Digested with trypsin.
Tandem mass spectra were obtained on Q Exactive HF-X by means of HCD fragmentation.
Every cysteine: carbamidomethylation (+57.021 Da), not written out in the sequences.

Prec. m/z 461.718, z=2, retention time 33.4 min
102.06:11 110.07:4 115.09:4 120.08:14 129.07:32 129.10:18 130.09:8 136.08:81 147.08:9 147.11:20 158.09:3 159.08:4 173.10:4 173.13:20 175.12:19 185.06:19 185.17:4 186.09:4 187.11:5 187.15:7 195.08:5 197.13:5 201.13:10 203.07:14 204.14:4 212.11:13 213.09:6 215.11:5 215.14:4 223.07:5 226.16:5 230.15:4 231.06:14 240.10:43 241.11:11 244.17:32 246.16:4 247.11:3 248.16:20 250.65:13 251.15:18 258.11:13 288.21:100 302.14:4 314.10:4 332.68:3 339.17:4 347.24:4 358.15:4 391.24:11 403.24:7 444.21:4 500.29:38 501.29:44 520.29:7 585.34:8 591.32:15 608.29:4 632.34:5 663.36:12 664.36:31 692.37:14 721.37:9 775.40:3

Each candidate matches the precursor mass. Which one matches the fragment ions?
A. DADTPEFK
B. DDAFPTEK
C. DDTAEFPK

Option: C; peptide: DDTAEFPK. Matching the b and y ions to the spectrum gives 2 for A, 3 for B and 6 for C.

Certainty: confident
Matched peaks: 147.11 = y1+, 244.17 = y2+, 391.24 = y3+, 520.29 = y4+, 591.32 = y5+, 692.37 = y6+, 231.06 = b2+, 129.10 = y1-H2O+, 130.09 = y1-NH3+, 226.16 = y2-H2O+, 314.10 = b3-H2O+, 203.07 = a2+, 102.06 = E immonium, 120.08 = F immonium